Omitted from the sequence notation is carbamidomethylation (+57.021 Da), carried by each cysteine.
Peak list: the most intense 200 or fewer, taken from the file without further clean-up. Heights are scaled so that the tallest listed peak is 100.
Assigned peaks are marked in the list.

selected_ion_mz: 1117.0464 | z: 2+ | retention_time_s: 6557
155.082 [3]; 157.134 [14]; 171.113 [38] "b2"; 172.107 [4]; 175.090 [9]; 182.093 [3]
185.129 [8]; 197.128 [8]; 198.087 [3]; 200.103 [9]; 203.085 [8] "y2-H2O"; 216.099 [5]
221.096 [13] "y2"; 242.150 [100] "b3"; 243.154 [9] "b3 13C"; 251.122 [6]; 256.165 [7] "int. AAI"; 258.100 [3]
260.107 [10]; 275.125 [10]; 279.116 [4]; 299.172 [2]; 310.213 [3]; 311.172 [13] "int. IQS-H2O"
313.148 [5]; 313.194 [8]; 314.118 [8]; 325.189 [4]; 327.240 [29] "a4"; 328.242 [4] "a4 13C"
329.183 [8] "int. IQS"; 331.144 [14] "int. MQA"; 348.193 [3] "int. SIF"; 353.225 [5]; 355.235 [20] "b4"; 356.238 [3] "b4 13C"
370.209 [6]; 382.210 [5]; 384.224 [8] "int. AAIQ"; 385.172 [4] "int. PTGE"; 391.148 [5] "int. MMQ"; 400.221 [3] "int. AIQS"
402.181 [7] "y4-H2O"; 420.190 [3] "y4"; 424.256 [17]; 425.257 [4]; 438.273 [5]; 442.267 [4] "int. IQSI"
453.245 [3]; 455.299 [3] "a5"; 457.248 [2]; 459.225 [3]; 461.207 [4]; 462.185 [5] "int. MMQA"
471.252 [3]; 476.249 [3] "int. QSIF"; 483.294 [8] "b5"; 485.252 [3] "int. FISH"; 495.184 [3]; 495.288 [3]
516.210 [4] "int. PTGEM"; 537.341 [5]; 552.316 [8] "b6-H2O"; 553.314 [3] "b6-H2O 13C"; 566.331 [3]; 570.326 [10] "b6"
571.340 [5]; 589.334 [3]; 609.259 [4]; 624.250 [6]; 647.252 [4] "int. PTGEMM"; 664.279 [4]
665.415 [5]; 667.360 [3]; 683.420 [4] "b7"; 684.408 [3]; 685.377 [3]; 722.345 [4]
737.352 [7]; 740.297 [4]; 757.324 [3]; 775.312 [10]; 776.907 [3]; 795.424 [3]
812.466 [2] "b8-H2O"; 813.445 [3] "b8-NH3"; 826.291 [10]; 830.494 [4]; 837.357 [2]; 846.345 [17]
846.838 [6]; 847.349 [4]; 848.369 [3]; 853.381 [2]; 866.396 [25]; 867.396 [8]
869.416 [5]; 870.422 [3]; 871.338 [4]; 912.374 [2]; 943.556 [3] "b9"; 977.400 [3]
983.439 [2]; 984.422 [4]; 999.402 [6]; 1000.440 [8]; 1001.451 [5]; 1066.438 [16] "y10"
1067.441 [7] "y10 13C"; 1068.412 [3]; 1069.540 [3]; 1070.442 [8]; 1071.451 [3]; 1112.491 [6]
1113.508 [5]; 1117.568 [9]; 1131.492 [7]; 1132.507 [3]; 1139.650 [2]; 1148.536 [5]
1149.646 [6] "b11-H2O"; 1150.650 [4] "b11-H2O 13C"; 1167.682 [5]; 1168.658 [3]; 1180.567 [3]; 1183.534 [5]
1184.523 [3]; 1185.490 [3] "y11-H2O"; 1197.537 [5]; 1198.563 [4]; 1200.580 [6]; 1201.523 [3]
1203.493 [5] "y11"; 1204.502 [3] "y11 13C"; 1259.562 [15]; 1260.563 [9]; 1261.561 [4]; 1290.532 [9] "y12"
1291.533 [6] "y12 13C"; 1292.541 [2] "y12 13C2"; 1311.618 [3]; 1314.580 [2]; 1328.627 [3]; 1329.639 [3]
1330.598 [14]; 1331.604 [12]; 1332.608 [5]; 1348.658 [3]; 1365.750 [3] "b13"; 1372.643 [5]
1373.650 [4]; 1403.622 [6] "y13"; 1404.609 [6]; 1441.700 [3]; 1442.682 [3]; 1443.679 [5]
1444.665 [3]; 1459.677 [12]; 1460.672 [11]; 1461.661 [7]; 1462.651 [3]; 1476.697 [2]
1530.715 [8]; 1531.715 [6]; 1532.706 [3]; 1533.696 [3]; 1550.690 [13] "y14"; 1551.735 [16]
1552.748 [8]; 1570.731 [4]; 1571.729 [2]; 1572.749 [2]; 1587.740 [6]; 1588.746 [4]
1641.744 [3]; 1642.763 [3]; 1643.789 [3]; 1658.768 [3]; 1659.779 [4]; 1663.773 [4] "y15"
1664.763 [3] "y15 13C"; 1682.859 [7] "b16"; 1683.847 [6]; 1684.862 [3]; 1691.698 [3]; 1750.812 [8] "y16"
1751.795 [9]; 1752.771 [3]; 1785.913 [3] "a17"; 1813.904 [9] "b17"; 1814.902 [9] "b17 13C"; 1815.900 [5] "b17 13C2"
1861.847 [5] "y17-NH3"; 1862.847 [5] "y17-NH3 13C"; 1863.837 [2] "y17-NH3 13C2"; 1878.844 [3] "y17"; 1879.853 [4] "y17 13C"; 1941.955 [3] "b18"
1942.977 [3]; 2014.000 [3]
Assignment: VAAIQSIFISHPTGEMMQAMA [confident]
Mods: none | Calculated mass: 2232.0741 Da | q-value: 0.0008 | Observed mass: 2232.078 Da

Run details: Taxonomy: Bombyx mori. Recorded for this sample: material: whole animal; time: egg, freshly laid (white); stage: egg. Digestion protease: trypsin. Fragmentation was carried out by HCD, with Orbitrap Exploris 480 as the instrument.